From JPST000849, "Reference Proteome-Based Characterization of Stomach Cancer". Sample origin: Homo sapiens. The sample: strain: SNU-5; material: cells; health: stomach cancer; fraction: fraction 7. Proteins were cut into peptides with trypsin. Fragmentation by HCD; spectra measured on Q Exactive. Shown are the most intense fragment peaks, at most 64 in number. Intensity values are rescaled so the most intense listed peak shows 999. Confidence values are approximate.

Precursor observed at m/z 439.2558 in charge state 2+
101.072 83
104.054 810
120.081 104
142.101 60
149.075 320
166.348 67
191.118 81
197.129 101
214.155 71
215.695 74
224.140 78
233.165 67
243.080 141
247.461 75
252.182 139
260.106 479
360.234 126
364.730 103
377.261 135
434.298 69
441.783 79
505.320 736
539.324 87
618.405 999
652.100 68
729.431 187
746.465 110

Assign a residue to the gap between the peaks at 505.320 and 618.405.
Delta = 113.085; match: leucine or isoleucine (L/I) (residue mass 113.084).

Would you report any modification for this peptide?
Yes, it has a heavy SILAC label on R8.

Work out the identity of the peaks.
618.405 -> y6, 104.054 -> imm M, 505.320 -> y5, 260.106 -> b2, 729.431 -> y7-NH3, 243.080 -> b2-NH3, 377.261 -> y3, 360.234 -> y3-NH3, 746.465 -> y7, 197.129 -> internal PV, 101.072 -> imm Q

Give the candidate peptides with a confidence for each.
MQIGAPVR(+6)
Confidence: very high, 99%

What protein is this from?
Polypeptide N-acetylgalactosaminyltransferase 3 (GALNT3, Q14435), residues 80 to 87.